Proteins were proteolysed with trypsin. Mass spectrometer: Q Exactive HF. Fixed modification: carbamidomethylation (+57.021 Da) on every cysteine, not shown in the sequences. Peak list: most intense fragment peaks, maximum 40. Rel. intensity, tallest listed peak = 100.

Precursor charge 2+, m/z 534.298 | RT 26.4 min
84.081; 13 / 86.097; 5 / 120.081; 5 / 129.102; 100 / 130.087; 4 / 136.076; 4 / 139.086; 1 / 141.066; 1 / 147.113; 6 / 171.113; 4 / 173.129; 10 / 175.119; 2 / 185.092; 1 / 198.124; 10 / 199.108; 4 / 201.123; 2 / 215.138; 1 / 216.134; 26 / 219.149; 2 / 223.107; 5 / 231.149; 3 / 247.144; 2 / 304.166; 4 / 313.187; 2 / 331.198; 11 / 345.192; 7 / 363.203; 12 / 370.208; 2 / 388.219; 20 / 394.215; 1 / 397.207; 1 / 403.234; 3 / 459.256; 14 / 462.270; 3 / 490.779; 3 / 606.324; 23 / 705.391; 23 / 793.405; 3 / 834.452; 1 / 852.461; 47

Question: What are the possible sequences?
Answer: SKFVFAGPSK
Certainty: secure
Also possible: none close

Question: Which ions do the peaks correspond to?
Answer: [(84.081, "immonium K-NH3"), (120.081, "immonium F"), (129.102, "y(1)-H2O"), (130.087, "y(1)-NH3"), (147.113, "y(1)"), (185.092, "internal PS"), (198.124, "b(2)-H2O"), (199.108, "b(2)-NH3"), (216.134, "b(2)"), (219.149, "internal FV-CO"), (247.144, "internal FV"), (313.187, "y(3)-H2O"), (331.198, "y(3)"), (345.192, "b(3)-H2O"), (363.203, "b(3)"), (370.208, "y(4)-H2O"), (388.219, "y(4)"), (394.215, "internal FVF"), (459.256, "y(5)"), (462.270, "b(4)"), (490.779, "y(9)²⁺"), (606.324, "y(6)"), (705.391, "y(7)"), (834.452, "b(8)"), (852.461, "y(8)")]

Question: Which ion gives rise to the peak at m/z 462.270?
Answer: At m/z 462.270 the ion is b(4), which denotes the first 4 residues (SKFV), charge 1+.